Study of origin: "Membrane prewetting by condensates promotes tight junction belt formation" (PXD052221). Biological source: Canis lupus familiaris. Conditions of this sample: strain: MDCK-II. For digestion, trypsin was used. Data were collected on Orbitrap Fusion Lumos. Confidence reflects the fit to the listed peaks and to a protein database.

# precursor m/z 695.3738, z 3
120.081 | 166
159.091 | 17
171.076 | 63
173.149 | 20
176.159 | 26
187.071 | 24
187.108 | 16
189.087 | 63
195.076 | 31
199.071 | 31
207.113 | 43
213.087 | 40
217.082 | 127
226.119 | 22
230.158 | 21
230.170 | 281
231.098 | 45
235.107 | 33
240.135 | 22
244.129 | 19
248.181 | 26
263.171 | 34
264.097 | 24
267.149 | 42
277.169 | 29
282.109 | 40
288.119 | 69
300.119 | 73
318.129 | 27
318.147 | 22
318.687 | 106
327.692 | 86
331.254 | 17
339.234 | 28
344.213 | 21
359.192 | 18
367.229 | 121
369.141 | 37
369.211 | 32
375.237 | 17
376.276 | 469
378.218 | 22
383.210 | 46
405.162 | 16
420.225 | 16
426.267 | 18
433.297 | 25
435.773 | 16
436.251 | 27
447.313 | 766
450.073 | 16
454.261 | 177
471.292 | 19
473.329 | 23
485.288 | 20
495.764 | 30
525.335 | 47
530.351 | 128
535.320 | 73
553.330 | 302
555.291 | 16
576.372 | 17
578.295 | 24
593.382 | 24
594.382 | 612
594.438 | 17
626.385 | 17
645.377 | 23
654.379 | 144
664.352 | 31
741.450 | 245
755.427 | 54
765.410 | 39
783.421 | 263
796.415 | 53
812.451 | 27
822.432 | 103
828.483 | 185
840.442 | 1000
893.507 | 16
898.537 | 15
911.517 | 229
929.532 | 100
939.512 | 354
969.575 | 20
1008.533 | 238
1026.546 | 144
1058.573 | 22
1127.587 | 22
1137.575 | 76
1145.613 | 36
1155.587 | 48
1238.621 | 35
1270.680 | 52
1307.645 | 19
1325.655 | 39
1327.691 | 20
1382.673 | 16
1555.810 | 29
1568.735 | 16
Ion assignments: y1 (376.28) | y2 (447.31) | y3 (594.38) | y4 (741.45) | y5 (828.48) | y6 (929.53) | y7 (1058.57) | y8 (1145.61) | b1 (367.23) | b2 (454.26) | b3 (553.33) | b3²⁺ (277.17) | b4 (654.38) | b4²⁺ (327.69) | b5 (783.42) | b6 (840.44) | b7 (939.51) | b8 (1026.55) | b9 (1155.59) | b9²⁺ (578.30) | y3-H2O (576.37) | y6-H2O (911.52) | y8-H2O (1127.59) | b2-H2O (436.25) | b3-H2O (535.32) | b4-H2O²⁺ (318.69) | b5-H2O (765.41) | b5-H2O²⁺ (383.21) | b6-H2O (822.43) | b8-H2O (1008.53) | b9-H2O (1137.58) | b10-H2O (1238.62) | b11-H2O (1325.66) | a1 (339.23) | a2 (426.27) | a3 (525.34) | a4 (626.39) | a5 (755.43) | a6 (812.45) | internal TS-H2O (171.08) | internal EG (187.07) | internal SV (187.11) | internal TS (189.09) | internal SE-H2O (199.07) | internal SF-CO (207.11) | internal TE-H2O (213.09) | internal SE (217.08) | internal GVS-H2O (226.12) | internal TE (231.10) | internal SF (235.11) | internal GVS (244.13) | internal TEG (288.12) | internal SET-H2O (300.12) | internal SET (318.13) | internal SETS (405.16) | F immonium (120.08) | intact tag (230.17)
Leading candidate: [TMT6plex]-HSVTEGVSETSFFAK[TMT6plex]
How sure: 99%
Modifications: a TMT 6/10/11-plex tag on the N-terminus and a TMT 6/10/11-plex tag on K15
Backbone bonds with an ion: 14 of 14